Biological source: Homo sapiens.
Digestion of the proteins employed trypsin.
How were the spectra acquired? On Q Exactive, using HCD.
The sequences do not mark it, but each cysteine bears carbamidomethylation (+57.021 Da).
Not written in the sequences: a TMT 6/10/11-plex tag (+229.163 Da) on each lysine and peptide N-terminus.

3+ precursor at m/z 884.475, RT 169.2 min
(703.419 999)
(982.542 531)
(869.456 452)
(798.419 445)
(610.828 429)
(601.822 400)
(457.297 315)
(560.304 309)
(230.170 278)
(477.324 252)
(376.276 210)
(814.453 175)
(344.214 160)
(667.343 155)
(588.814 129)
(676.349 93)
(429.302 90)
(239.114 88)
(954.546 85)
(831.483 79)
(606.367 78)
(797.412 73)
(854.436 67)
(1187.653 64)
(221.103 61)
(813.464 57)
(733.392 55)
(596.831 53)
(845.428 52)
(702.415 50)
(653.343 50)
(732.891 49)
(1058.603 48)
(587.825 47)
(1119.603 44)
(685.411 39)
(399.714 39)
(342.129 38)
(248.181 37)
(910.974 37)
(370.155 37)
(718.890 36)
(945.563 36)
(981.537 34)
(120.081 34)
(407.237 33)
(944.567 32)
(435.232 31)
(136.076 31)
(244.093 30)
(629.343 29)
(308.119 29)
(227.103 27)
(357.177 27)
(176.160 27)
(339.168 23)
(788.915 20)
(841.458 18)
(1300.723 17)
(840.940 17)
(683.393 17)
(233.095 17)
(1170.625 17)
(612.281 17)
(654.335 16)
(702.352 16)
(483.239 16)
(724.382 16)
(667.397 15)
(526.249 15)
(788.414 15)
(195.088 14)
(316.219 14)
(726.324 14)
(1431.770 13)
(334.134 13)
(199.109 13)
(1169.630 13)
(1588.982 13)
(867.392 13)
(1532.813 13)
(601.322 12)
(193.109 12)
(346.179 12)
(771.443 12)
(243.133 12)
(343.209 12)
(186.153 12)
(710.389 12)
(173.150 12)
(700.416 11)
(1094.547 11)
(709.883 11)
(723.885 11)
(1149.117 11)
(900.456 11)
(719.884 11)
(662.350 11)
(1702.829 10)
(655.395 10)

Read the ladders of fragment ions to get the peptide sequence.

Precursor record: m/z 884.475 | charge 3+ | neutral mass 2650.403 Da.

y series read C-terminus first; origin at water plus a proton (19.018):
y1 376.276: +357.258 = K(+229.16)
y2 477.324: +101.048 = T
y3 606.367: +129.043 = E
y4 703.419: +97.052 = P
y5 831.483: +128.064 = Q
y6 944.567: +113.084 = L/I
y7 1058.603: +114.036 = N
y8 1187.653: +129.050 = E
y9 1300.723: +113.070 = L/I
y10 1431.770: +131.047 = M
y11 1532.813: +101.043 = T
From the last y ion up to MH+: 1118.60 = a gap that this step does not resolve

The b series goes from the N-terminus, and its starting value is a proton (1.007):
b1 344.214: +343.207 = N with the terminal +229.16
b2 457.297: +113.083 = L/I
b4 683.393: +226.096 = a gap that may be E + P (this step gives no order)
b5 798.419: +115.026 = D
b6 869.456: +71.037 = A
b7 982.542: +113.086 = L/I
b8 1119.603: +137.061 = H

These steps get as far as NL(226.096 Da)DALHTMLENLQPETK, leaving the gaps open. Mass does not tell L from I, so L stands for either.

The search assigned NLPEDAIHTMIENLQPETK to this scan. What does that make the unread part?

226.096 Da is PE, whose residues add up to 226.095.
Whole peptide: calculated 2650.404 Da, measured 2650.403.

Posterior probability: 0.99
Assignments: internal-PE-CO 199.109, internal-HT-H2O 221.103, internal-PE 227.103, whole tag 230.170, internal-TM 233.095, internal-HT 239.114, internal-IE 243.133, internal-EN 244.093, a1 316.219, internal-IEN-H2O 339.168, internal-PED 342.129, y4-H2O 2+ 343.209, b1 344.214, internal-TMI 346.179, internal-IEN 357.177, internal-HTM 370.155, y1 376.276, y5-H2O 2+ 407.237, a2 429.302, b2 457.297, y2 477.324, internal-IHTM 483.239, internal-PEDAI 526.249, b8 2+ 560.304, b9-H2O 2+ 601.822, y3 606.367, b9 2+ 610.828, a4 655.395, b10-H2O 2+ 667.343, b10 2+ 676.349, b4 683.393, y4-H2O 685.411, y4 703.419, b11-H2O 2+ 723.885, b11-NH3 2+ 724.382, b11 2+ 732.891, b11 2+ 13C 733.392, b12-H2O 2+ 788.414, b12-H2O 2+ 13C 788.915, b12 2+ 797.412, b5 798.419, y5-H2O 813.464, y5-NH3 814.453, y5 831.483, a6 841.458, b13-H2O 2+ 845.428, b13 2+ 854.436, b6 869.456, b14 2+ 910.974, y6 944.567, y6 13C 945.563, a7 954.546, b7 982.542, y7 1058.603, b8 1119.603, y8-H2O 1169.630, y8-NH3 1170.625, y8 1187.653, y9 1300.723, y10 1431.770, y11 1532.813